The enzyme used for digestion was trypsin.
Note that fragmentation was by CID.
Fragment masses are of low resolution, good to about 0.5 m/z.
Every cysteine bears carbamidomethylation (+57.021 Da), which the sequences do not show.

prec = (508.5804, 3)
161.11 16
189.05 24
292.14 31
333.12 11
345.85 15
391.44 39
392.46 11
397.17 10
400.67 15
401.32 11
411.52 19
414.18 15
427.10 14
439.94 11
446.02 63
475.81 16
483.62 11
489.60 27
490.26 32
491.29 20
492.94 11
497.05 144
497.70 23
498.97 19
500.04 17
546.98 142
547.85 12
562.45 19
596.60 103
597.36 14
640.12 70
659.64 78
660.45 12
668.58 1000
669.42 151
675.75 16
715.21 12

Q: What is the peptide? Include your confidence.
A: GMGSVAAMEKGSKDR
Estimated probability: 99%

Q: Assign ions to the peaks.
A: 189.05 -> b2, 446.02 -> y13^3+, 489.60 -> y14^3+, 546.98 -> y10^2+, 596.60 -> y11^2+, 640.12 -> y12^2+, 668.58 -> y13^2+

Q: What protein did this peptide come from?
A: Inosine-5'-monophosphate dehydrogenase (guaB, P21879), residues 390 to 404.

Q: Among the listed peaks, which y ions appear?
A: y10, y11, y12, y13 and y14.